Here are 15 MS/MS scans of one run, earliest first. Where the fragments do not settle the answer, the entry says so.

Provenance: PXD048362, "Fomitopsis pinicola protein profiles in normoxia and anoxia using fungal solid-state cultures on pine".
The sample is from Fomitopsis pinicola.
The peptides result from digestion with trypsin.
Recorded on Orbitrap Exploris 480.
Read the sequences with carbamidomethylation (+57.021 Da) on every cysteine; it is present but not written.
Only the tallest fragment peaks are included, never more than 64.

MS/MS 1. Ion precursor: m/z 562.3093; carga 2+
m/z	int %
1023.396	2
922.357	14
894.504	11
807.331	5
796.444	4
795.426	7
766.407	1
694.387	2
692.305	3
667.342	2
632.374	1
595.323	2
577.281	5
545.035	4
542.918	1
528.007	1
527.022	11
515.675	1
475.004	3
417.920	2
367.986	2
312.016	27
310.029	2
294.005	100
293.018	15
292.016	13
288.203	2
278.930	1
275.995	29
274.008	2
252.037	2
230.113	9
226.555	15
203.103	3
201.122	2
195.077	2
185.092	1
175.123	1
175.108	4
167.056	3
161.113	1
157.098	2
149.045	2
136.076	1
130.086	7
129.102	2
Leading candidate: TQVTVEYRK (highly likely)
Ion assignments:
y1-H2O	129.102
y1-NH3	130.086
Imm-Y	136.076
b2	230.113
y4	595.323
y5	694.387
y7	894.504

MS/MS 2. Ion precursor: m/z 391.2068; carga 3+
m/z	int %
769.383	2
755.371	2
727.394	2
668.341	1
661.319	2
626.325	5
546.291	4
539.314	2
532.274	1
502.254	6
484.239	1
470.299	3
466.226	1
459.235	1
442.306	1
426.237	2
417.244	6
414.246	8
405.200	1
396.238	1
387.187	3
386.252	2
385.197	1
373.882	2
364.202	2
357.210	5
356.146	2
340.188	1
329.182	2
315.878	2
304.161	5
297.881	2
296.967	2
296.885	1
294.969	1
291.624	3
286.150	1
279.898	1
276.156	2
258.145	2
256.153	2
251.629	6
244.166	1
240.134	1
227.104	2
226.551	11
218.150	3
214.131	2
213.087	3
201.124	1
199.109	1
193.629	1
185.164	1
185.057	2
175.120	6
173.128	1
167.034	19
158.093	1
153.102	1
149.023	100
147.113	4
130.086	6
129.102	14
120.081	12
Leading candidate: GRLSPDEIER (almost certain)
Ion assignments:
y1-NH3	158.093
y1	175.120
b2	214.131
b5^2	256.153
y2-H2O	286.150
y2	304.161
p-H2O^3	385.197
a4	386.252
b4-H2O	396.238
b4	414.246
y3	417.244
y4	546.291
b6	626.325
y5	661.319
b7	755.371

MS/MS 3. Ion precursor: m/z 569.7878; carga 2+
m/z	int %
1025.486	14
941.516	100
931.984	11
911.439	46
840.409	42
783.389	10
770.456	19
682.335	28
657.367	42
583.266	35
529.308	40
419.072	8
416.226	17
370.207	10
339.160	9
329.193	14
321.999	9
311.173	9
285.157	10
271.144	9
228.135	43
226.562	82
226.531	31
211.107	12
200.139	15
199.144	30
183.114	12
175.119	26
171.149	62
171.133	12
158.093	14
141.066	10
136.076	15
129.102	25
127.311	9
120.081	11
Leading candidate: LNAGTVTFCR (almost certain)
Ion assignments:
Imm-F	120.081
y1-NH3	158.093
y1	175.119
a2	200.139
b2-NH3	211.107
b2	228.135
y4	583.266
y5	682.335
y6	783.389
y7	840.409
y8	911.439
y9	1025.486
Likely interfering peptide: VVGNIQLSPGR, charge 2, m/z 570.33; its peaks: b2 199.144, y3 329.193, b4 370.207, y4 416.226, y5 529.308, y6 657.367, y7 770.456, y9 941.516

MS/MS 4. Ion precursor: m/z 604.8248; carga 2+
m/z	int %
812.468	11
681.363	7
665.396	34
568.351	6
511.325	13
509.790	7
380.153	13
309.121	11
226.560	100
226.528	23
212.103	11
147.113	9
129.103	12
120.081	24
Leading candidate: NPNAFPGPPVAK (almost certain)
Ion assignments:
Imm-F	120.081
y1-H2O	129.103
y1	147.113
b2	212.103
b3-NH3	309.121
b4-NH3	380.153
y5	511.325
y6	568.351
y7	665.396
y8	812.468

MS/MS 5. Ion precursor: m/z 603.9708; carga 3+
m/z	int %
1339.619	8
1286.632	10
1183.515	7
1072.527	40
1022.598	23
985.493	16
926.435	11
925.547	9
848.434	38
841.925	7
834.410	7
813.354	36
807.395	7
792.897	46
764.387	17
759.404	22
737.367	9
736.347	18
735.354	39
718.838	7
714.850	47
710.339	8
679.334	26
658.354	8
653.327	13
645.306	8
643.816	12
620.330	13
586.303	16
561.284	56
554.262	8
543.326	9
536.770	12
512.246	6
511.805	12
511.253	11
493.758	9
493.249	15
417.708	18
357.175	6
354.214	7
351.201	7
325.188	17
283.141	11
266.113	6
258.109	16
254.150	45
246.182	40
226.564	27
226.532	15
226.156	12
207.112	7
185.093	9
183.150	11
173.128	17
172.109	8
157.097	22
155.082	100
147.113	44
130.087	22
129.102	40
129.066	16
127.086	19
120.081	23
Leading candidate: GAPGVAADVSHIDSASEVK (almost certain)
Ion assignments:
b2	129.066
y1-H2O	129.102
y1-NH3	130.087
y1	147.113
y2	246.182
PGV internal	254.150
AAD internal	258.109
b4	283.141
APGV internal	325.188
VAAD internal	357.175
y9^2	493.249
PGVAAD internal	511.253
y10^2	536.770
y17^3	561.284
y11^2	586.303
y6	620.330
y12^2	643.816
y13^2	679.334
y14^2	714.850
y7	735.354
y15^2	764.387
y16^2	792.897
b10-H2O	807.395
y8	848.434
y9	985.493
y10	1072.527
y12	1286.632

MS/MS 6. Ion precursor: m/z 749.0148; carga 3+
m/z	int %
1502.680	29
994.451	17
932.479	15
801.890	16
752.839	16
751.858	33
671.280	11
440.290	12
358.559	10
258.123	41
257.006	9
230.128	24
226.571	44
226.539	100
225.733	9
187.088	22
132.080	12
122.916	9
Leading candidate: AWEAGEVPDDDKGAGEAVETAK (about even)
Ion assignments:
a2	230.128
b2	258.123
y15^2	751.858
y10	932.479
y20^2	994.451
y15	1502.680

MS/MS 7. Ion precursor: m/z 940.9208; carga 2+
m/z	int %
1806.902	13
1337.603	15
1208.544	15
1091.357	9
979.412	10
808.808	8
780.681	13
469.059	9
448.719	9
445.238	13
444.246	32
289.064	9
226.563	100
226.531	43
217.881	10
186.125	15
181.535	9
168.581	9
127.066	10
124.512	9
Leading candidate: NVCGLEGATSGEFDPEAK (about even)
Ion assignments:
a2	186.125
y4	444.246
y12	1208.544
y13	1337.603

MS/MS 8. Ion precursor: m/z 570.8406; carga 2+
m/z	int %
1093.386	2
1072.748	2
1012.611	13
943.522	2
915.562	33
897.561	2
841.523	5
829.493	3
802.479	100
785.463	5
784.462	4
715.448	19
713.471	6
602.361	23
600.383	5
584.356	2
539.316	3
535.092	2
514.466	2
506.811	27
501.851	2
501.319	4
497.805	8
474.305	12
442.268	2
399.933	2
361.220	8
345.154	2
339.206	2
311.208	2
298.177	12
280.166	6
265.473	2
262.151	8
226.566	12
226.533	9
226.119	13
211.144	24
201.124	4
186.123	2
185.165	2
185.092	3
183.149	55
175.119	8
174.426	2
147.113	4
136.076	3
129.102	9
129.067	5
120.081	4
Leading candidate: GAPLSLQIVSR (almost certain)
Ion assignments:
b2	129.067
y1	175.119
PL-CO internal	183.149
LS internal	201.124
PL internal	211.144
b3	226.119
y2	262.151
PLS-H2O internal	280.166
PLS internal	298.177
a4	311.208
b4	339.206
y3	361.220
LSLQ internal	442.268
y4	474.305
y9-H2O^2	497.805
y9^2	506.811
b6	539.316
y5-H2O	584.356
y5	602.361
y6	715.448
y7-H2O	784.462
y7	802.479
y8-H2O	897.561
y8	915.562
y9	1012.611

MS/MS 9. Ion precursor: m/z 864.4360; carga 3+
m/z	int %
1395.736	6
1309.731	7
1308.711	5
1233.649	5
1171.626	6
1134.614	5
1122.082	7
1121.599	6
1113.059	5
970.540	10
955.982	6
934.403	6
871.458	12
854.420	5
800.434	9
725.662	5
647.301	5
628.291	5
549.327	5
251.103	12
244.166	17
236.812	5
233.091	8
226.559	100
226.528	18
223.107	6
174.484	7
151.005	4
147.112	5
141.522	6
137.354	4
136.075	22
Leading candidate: YSVGEQFFTHSPQLVASNQNLPK (highly likely)
Ion assignments:
Imm-Y	136.075
y1	147.112
a2	223.107
b2-H2O	233.091
y2	244.166
b2	251.103
y7	800.434
y8-NH3	854.420
y8	871.458
y17-NH3^2	955.982
y9	970.540
y20-NH3^2	1113.059
y12	1308.711
y13	1395.736

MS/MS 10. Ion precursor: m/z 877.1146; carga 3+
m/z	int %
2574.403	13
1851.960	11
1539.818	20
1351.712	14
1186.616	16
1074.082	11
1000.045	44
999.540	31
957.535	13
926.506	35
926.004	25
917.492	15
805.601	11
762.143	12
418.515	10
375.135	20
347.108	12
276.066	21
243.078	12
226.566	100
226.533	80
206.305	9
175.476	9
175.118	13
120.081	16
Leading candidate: VCDASVFPTITSGHTVSPTIALAER (highly likely)
Ion assignments:
Imm-F	120.081
y1	175.118
b3	375.135
y18-NH3^2	917.492
y18^2	926.004
y18^2 M+1	926.506
y9	957.535
y19^2	999.540
y19^2 M+1	1000.045
y13	1351.712
y15	1539.818

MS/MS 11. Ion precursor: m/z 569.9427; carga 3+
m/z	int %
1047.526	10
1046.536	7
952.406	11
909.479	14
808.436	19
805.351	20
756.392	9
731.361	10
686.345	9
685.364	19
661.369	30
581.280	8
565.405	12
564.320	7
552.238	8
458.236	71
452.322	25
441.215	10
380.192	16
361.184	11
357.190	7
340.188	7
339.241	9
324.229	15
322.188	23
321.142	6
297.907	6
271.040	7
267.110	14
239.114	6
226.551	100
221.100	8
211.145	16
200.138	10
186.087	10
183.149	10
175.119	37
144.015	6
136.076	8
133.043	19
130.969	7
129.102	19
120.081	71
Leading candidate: EHLYFDFANLPADR (almost certain)
Ion assignments:
Imm-F	120.081
Imm-Y	136.076
y1	175.119
LP-CO internal	183.149
AN internal	186.087
LP internal	211.145
a2	239.114
b2	267.110
y3	361.184
b3	380.192
y4-NH3	441.215
y4	458.236
y6	685.364
y7	756.392
b6	805.351
b7	952.406

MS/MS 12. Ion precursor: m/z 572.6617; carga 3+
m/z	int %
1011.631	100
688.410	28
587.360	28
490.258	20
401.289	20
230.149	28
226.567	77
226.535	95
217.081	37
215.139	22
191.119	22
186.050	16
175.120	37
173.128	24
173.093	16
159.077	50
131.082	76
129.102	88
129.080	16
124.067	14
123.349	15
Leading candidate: SASETTKPLLTWLIR (highly likely)
Ion assignments:
a2	131.082
b2	159.077
y1	175.120
LT internal	215.139
SE internal	217.081
TK internal	230.149
y3	401.289
y4	587.360
y5	688.410
y8	1011.631

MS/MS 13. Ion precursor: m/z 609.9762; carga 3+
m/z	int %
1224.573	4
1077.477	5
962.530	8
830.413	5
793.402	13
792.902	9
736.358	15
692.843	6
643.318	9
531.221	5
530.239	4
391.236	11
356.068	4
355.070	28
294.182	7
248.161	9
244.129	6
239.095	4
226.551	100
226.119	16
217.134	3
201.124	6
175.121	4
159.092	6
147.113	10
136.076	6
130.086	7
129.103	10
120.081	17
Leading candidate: GSVISFVDRLDDEFTK (highly likely)
Ion assignments:
Imm-F	120.081
y1-H2O	129.103
y1-NH3	130.086
y1	147.113
b3-H2O	226.119
b3	244.129
y2	248.161
y11^2	692.843
y12^2	736.358
y13^2	792.902
y13^2 M+1	793.402

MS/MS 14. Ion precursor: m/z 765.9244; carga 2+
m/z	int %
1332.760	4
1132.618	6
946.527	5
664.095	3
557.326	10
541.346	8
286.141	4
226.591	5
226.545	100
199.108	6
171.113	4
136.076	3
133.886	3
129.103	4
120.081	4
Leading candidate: TPSLSVFLEPELAK (highly likely)
Ion assignments:
Imm-F	120.081
y1-H2O	129.103
a2	171.113
b2	199.108
b3	286.141
y5	557.326
y8	946.527
y10	1132.618
y12	1332.760

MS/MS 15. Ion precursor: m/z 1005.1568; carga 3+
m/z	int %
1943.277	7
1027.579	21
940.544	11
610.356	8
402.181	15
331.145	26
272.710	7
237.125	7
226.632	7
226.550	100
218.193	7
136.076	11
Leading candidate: VCAVAPGVYESEMTYDTISPDLVNVVGK (about even)
Ion assignments:
Imm-Y	136.076
b3	331.145
CAVA internal	402.181
y9	940.544
y10	1027.579